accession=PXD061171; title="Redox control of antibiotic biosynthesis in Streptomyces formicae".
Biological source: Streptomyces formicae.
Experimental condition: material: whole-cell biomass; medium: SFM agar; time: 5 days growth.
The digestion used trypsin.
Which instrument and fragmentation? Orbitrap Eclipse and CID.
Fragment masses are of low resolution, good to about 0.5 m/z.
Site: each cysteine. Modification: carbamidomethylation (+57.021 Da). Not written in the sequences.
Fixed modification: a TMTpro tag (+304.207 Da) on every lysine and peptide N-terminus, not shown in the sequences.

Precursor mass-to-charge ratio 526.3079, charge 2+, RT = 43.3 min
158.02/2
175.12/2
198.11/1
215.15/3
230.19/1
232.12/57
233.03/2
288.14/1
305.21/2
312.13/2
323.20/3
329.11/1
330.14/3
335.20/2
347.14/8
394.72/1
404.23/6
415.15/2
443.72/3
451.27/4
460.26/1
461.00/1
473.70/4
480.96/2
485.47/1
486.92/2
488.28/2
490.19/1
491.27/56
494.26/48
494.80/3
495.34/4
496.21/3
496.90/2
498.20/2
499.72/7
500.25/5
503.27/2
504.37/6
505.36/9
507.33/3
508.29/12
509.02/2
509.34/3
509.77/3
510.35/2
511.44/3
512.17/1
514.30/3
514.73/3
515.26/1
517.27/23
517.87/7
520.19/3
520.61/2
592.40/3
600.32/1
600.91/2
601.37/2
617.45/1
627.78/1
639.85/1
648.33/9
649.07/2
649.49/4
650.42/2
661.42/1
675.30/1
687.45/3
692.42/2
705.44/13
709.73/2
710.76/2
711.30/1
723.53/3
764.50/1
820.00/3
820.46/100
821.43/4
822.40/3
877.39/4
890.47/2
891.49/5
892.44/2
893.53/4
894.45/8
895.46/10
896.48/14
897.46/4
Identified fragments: y2 +GR = 232.12, y3 +D = 347.14, y6 +STI = 648.33, b1 +V = 404.23, b2 +S = 491.27, b3 +T = 592.40, b4 +I = 705.44, b5 +D = 820.46, b6 +G = 877.39, y2-NH3 = 215.15, y3-NH3 = 330.14, b4-H2O = 687.45, p-H2O 2+ = 517.27, b5 M+1 = 821.43
Rank 1: VSTIDGR (toss-up, 50%) or VSTLDGR (toss-up, 50%)
These differ only by I and L, which have the same mass.
Measured neutral mass: 1050.601 Da